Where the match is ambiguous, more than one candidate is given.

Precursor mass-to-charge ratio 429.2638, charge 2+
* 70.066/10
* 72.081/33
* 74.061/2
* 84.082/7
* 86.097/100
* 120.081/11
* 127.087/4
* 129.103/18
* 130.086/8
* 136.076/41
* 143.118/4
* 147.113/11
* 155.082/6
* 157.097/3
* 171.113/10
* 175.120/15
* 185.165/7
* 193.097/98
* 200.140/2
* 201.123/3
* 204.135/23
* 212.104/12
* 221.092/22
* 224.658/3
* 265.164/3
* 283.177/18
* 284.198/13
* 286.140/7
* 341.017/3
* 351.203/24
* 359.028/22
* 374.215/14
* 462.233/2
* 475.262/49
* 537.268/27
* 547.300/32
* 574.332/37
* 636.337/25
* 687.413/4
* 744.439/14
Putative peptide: LGLVKGDR (0.60) or LGIVTGAAR (0.20) or something else (0.20)
Explained peaks (best match): 72.081 [imm(V)]; 84.082 [imm(K-NH3)]; 86.097 [imm(L/I)]; 143.118 [a_2]; 171.113 [b_2]; 175.120 [y_1]; 284.198 [b_3]; 475.262 [y_4]; 574.332 [y_5]; 687.413 [y_6]; 744.439 [y_7]

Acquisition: The sample derives from Verticillium dahliae JR2. The sample: strain: JR2; material: mycelium; medium: simulated xylem medium; time: 2 days; extract: GFP pull-down eluate. Enzyme: trypsin. The instrument used was Q Exactive HF. Multiply charged fragments may be listed at their singly charged m/z, since the data were charge-deconvoluted.